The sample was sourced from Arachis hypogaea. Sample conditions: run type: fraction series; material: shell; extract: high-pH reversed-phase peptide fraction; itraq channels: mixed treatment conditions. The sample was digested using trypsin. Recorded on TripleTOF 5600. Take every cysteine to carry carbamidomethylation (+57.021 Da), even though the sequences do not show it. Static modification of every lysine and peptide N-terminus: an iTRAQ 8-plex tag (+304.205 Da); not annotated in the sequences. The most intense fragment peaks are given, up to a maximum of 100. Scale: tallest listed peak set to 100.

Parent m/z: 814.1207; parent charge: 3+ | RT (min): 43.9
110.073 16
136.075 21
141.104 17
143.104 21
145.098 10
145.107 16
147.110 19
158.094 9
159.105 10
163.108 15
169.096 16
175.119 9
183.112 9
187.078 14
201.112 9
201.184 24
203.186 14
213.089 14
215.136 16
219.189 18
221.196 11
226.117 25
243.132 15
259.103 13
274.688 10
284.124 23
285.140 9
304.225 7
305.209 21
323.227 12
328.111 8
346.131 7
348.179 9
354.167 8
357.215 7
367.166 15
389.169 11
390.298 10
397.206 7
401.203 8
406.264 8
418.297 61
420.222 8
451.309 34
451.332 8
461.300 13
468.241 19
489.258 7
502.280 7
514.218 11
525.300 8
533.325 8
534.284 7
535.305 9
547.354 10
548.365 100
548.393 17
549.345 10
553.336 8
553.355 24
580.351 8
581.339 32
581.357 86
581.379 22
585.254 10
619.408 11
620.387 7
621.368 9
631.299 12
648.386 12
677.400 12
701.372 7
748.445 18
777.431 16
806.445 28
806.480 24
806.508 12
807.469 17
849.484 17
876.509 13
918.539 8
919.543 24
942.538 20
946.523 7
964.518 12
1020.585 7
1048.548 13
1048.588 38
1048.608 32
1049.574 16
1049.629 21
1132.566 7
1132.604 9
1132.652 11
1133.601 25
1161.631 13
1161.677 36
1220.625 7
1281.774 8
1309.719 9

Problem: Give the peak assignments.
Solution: 548.365 y2, 581.357 b2, 418.297 b1, 1048.588 b6, 1161.677 b7, 451.309 y1, 553.355 a2, 919.543 b5, 806.480 b4, 284.124 int. PAD, 305.209 tag ion, 136.075 immonium Y, 468.241 int. PQLE, 748.445 y4, 849.484 y5, 964.518 y6, 619.408 y3, 390.298 a1, 274.688 y2 2+, 1132.604 y8, 946.523 y6-H2O

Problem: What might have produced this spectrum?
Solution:
  IYPQLEIFPADTEAPK | high, 99%